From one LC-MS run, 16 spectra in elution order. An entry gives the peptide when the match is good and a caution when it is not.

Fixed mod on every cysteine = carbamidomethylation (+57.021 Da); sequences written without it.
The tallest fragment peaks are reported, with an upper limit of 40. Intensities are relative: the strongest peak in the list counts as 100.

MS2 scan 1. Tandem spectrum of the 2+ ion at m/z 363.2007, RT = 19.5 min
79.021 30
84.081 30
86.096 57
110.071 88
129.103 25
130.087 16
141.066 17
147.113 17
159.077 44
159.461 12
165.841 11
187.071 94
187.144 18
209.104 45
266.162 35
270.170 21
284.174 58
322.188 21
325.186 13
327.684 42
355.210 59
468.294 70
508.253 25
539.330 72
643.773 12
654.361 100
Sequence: DAALAHK [0.98]
Fragment assignments: immonium K-NH3 at 84.081 | immonium L/I at 86.096 | immonium H at 110.071 | y1-H2O at 129.103 | y1-NH3 at 130.087 | y1 at 147.113 | a2 at 159.077 | b2 at 187.071 | int. AH at 209.104 | y2-H2O at 266.162 | y5²⁺ at 270.170 | y2 at 284.174 | int. LAH at 322.188 | y3 at 355.210 | y4 at 468.294 | y5 at 539.330

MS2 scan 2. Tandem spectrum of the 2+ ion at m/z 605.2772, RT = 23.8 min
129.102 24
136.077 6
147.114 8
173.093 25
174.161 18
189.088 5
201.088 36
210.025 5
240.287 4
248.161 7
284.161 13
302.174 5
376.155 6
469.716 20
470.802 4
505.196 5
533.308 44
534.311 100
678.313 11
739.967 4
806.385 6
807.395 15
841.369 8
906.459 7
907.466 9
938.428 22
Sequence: AEAPYDEWTK [0.99]
Fragment assignments: y1-H2O at 129.102 | immonium Y at 136.077 | y1 at 147.114 | a2 at 173.093 | b2 at 201.088 | y2 at 248.161 | int. PYD at 376.155 | y7²⁺ at 469.716 | int. PYDE at 505.196 | y5 at 678.313 | y6 at 841.369 | y7 at 938.428

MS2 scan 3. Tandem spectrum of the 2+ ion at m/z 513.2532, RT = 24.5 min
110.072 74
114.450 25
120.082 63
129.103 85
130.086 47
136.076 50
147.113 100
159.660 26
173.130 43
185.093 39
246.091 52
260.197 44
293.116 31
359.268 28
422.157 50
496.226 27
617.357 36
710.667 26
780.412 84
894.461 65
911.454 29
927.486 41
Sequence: MNYEEVIK [0.99]
Fragment assignments: y1-H2O at 129.103 | y1-NH3 at 130.086 | immonium Y at 136.076 | y1 at 147.113 | b2 at 246.091 | y2 at 260.197 | int. YE at 293.116 | y3 at 359.268 | int. YEE at 422.157 | y5 at 617.357 | y6 at 780.412 | y7 at 894.461

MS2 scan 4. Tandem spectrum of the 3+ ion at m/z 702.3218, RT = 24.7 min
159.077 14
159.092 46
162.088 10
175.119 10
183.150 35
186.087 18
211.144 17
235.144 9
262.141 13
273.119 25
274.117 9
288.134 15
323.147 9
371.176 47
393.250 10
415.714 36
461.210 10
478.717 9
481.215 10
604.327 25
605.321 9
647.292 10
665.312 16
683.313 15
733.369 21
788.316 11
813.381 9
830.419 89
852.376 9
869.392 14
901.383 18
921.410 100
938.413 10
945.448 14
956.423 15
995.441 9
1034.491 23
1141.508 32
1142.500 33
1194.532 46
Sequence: NADN(+0.98)KEDLTSADPEGQIMR [0.75] or N(+0.98)ADNKEDLTSADPEGQIMR [0.10]
Fragment assignments under the best match: y1 at 175.119 | b2 at 186.087 | a3 at 273.119 | y7²⁺ at 415.714 | y5 at 604.327 | y6 at 733.369 | y7 at 830.419 | b8 at 901.383 | y8 at 945.448 | b11-H2O at 1142.500

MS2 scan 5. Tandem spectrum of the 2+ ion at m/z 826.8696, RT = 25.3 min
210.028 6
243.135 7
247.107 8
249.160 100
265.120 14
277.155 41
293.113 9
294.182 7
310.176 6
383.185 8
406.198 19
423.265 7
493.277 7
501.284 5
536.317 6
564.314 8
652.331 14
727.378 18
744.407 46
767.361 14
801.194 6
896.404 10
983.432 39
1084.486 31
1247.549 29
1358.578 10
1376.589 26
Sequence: YLEYTSEDNDLYK [0.99]
Fragment assignments: int. LE at 243.135 | int. YT-H2O at 247.107 | a2 at 249.160 | int. YT at 265.120 | b2 at 277.155 | int. EY at 293.113 | y2 at 310.176 | b3 at 406.198 | y3 at 423.265 | y5 at 652.331 | y6 at 767.361 | y7 at 896.404 | y8 at 983.432 | y9 at 1084.486 | y10 at 1247.549 | y11-H2O at 1358.578 | y11 at 1376.589

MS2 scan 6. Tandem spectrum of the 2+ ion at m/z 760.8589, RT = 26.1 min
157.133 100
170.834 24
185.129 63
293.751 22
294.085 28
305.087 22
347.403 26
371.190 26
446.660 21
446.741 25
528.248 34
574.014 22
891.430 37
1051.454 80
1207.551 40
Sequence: ALEGVCSYLEHDK [0.99]
Fragment assignments: a2 at 157.133 | b2 at 185.129 | b4 at 371.190 | y4 at 528.248 | y7 at 891.430 | y8 at 1051.454 | y10 at 1207.551

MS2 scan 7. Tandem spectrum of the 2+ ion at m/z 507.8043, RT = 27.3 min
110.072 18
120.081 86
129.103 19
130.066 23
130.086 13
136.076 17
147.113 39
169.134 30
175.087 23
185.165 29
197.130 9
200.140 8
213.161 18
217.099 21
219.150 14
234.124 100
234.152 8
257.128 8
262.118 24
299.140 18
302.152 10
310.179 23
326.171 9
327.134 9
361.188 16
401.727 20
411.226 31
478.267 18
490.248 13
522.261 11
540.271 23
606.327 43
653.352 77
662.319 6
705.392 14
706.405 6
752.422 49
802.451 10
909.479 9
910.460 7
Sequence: IVPVGAPSFK [0.99]
Fragment assignments: immonium F at 120.081 | y1-H2O at 129.103 | y1-NH3 at 130.086 | y1 at 147.113 | a2 at 185.165 | b2 at 213.161 | y8²⁺ at 401.727 | y4 at 478.267 | y6 at 606.327 | y7 at 705.392 | y8 at 802.451

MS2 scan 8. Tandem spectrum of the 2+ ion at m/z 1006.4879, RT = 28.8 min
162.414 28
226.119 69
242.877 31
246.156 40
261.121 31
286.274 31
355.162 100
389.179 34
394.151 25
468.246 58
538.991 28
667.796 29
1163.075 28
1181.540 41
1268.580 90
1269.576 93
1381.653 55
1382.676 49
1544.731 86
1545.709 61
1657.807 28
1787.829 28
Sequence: PQEIYISYDNETGEVVR [0.90]
Fragment assignments: b2 at 226.119 | b3 at 355.162 | b4 at 468.246 | y10 at 1181.540 | y11 at 1268.580 | y11 13C at 1269.576 | y12 at 1381.653 | y13 at 1544.731 | y14 at 1657.807

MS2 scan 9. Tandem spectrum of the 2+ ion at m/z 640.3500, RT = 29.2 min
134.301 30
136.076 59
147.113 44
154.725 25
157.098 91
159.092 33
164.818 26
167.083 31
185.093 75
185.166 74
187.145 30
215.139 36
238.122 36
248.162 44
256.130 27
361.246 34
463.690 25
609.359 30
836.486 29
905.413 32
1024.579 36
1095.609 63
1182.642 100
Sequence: PSASTINTFLTK [0.99]
Fragment assignments: y1 at 147.113 | a2 at 157.098 | b2-H2O at 167.083 | b2 at 185.093 | int. TI-CO at 187.145 | int. TI at 215.139 | b3-H2O at 238.122 | y2 at 248.162 | b3 at 256.130 | y3 at 361.246 | y5 at 609.359 | y7 at 836.486 | y9 at 1024.579 | y10 at 1095.609 | y11 at 1182.642

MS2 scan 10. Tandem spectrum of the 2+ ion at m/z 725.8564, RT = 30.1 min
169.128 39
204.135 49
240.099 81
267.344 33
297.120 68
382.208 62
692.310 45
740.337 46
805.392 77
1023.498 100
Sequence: EQGIFAIQNMN(+0.98)GK [0.80] or EQGIFAIQN(+0.98)MNGK [0.05]
Fragment assignments under the best match: y2 at 204.135 | b2-H2O at 240.099 | b3-H2O at 297.120 | y6 at 692.310 | y7 at 805.392 | y9 at 1023.498

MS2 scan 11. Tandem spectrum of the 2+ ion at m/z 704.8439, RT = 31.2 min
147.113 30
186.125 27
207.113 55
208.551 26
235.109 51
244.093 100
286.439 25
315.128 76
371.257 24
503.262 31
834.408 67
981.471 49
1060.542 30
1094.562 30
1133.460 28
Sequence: NEALFMNN(+0.98)VIDK [0.45] or NEALFMN(+0.98)NVIDK [0.40]
Fragment assignments under the best match: y1 at 147.113 | b2 at 244.093 | b3 at 315.128 | y7 at 834.408 | y8 at 981.471 | y9 at 1094.562

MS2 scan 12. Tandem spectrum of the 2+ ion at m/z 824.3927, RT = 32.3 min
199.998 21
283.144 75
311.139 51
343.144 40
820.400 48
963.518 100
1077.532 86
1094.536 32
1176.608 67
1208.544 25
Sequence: YFENMPSNLEIYK [0.85]
Fragment assignments: a2 at 283.144 | b2 at 311.139 | int. NMP at 343.144 | y8 at 963.518 | y9-NH3 at 1077.532 | y9 at 1094.536

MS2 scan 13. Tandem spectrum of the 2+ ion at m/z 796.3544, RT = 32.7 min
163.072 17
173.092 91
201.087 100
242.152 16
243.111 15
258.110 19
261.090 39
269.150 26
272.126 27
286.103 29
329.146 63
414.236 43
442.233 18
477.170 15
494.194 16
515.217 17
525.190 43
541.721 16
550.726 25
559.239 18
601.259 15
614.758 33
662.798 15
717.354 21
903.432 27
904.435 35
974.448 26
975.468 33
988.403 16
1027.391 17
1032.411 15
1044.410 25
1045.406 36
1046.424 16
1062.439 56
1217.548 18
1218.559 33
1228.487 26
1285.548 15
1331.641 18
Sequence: MELN(+0.98)EAWEDLQGR [0.35]
Fragment assignments: b2 at 261.090 | y10-NH3²⁺ at 601.259 | y6 at 717.354 | y7 at 903.432 | y10 at 1218.559 | y11 at 1331.641

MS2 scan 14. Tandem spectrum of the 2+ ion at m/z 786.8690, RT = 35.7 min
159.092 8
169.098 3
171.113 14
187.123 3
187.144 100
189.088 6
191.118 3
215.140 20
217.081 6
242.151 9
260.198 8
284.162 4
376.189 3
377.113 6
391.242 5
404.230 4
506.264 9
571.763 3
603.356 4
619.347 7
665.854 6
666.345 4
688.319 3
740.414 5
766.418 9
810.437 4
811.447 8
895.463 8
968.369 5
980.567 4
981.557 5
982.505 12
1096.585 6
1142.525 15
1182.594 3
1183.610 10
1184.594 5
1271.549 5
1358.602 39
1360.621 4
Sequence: TISECSEFIDMLK [0.99]
Fragment assignments: a2 at 187.144 | int. SE-CO at 189.088 | b2 at 215.140 | int. SE at 217.081 | y2 at 260.198 | b3-H2O at 284.162 | int. FID at 376.189 | int. SEC at 377.113 | y3 at 391.242 | y4 at 506.264 | y9²⁺ at 571.763 | y5 at 619.347 | y6 at 766.418 | y7 at 895.463 | y8 at 982.505 | y9 at 1142.525 | y10 at 1271.549 | y11 at 1358.602

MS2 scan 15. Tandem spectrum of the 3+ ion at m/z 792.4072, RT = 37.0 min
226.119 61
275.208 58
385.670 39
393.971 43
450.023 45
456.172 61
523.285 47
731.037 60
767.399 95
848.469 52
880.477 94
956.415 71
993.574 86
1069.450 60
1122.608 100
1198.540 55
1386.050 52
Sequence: AIPQDDLSNEGIEIIDYVDKK [0.90]
Fragment assignments: int. PQ at 226.119 | y2 at 275.208 | int. PQDD at 456.172 | y19³⁺ at 731.037 | y6 at 767.399 | y7 at 880.477 | y8 at 993.574 | y9 at 1122.608

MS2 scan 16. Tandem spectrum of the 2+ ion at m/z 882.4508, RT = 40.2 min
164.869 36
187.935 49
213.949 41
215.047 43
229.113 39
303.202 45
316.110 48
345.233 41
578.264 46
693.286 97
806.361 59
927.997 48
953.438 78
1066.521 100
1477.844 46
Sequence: GLLGEEVLFLN(+0.98)DCVGK [0.90]
Fragment assignments: y3 at 303.202 | y5 at 578.264 | y6 at 693.286 | y8 at 953.438 | y9 at 1066.521

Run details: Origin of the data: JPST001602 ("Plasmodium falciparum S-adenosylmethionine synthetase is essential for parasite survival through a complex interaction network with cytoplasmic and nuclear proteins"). Sample conditions: organism: Plasmodium falciparum; strain: NF54; extract: streptavidin pull-down of biotinylated proteins; method: nanoLC-MS/MS Orbitrap Exploris 480 DDA positive mode. The digestion used trypsin. How were the ions fragmented? By HCD.